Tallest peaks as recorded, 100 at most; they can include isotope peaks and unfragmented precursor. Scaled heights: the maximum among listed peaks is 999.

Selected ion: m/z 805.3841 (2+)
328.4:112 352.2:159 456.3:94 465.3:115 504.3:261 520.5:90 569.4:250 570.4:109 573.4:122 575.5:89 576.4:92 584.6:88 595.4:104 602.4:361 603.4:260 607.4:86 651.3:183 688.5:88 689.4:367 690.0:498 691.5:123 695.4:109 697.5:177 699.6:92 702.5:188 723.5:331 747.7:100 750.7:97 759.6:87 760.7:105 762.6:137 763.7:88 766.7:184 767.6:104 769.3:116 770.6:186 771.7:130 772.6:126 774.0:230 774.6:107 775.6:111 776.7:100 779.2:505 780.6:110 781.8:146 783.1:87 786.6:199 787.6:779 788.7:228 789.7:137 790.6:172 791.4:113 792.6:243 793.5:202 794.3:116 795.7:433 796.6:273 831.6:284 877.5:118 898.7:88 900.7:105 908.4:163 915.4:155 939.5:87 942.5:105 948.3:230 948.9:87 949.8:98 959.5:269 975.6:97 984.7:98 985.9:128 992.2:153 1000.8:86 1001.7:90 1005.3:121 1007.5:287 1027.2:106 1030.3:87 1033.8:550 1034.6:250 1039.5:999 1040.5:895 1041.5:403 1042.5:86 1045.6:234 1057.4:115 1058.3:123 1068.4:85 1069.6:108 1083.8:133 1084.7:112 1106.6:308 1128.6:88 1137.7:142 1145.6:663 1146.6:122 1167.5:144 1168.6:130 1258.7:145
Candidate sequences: {"GYMIWQEVVDNGAK": 0.99}
Mods: none
Chemical formula: C72H108N18O22S
Calculated monoisotopic mass: 1608.7606 Da
Share of listed intensity explained: 20%
Cleavages seen: 8 of 13
Observed mass: 1608.754 Da
Marked peaks:
352.2,b3
465.3,b4
504.3,y5
573.4,y10 2+
603.4,y6
651.3,b5
695.4,y12 2+
702.5,y7
831.6,y8
908.4,b7
942.5,y9-NH3
959.5,y9
1007.5,b8
1106.6,b9
1128.6,y10-NH3
1145.6,y10
1146.6,y10 M+1
1258.7,y11

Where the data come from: In terms of species, the sample is from Magallana gigas. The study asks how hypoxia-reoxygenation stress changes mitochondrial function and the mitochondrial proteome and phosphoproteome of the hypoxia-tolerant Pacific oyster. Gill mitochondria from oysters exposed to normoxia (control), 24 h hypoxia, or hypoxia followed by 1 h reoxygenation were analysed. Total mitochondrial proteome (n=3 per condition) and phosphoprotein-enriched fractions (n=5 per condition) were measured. Recorded for this sample: material: gill mitochondria; extract: phosphoprotein-enriched mitochondrial proteins. The proteins were cleaved with trypsin. The fragment scans are low resolution (about ±0.5 m/z).